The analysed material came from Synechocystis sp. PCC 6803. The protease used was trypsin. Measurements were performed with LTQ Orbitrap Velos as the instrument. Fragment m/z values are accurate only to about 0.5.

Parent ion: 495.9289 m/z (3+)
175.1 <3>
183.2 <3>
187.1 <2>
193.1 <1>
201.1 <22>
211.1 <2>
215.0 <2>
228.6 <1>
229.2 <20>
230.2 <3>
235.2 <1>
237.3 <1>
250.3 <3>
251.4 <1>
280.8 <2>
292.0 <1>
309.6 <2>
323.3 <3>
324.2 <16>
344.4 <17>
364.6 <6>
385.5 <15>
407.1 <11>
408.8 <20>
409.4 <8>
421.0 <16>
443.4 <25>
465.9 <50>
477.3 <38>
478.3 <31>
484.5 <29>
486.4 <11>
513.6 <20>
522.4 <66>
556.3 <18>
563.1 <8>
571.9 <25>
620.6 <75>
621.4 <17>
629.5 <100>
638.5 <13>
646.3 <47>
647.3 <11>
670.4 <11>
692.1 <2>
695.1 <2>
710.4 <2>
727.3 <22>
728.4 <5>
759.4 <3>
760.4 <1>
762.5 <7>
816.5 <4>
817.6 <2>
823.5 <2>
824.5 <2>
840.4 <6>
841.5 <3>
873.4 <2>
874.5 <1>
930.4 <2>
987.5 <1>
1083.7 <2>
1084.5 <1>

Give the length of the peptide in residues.
Residues: 13.

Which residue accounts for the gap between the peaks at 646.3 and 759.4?
A difference of 113.1 is observed; it matches leucine or isoleucine (L/I), residue mass 113.1.

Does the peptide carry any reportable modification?
Yes, this peptide carries oxidation on M9.

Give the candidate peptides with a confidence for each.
{"DLDVLNGLM(ox)NPIR": "high"}

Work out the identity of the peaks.
175.1 y1, 385.5 y3, 250.3 y4²⁺, 646.3 y5, 759.4 y6, 816.5 y7, 408.8 y7²⁺, 930.4 y8, 465.9 y8²⁺, 522.4 y9²⁺, 571.9 y10²⁺, 629.5 y11²⁺, 229.2 b2, 443.4 b4, 556.3 b5, 670.4 b6, 727.3 b7, 364.6 b7²⁺, 840.4 b8, 421.0 b8²⁺, 987.5 b9, 620.6 y11-H2O²⁺, 710.4 b7-NH3, 201.1 a2, 647.3 y5 13C, 728.4 b7 13C, 760.4 y6 13C, 817.6 y7 13C, 841.5 b8 13C

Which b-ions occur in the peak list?
b2, b4, b5, b6, b7, b8 and b9.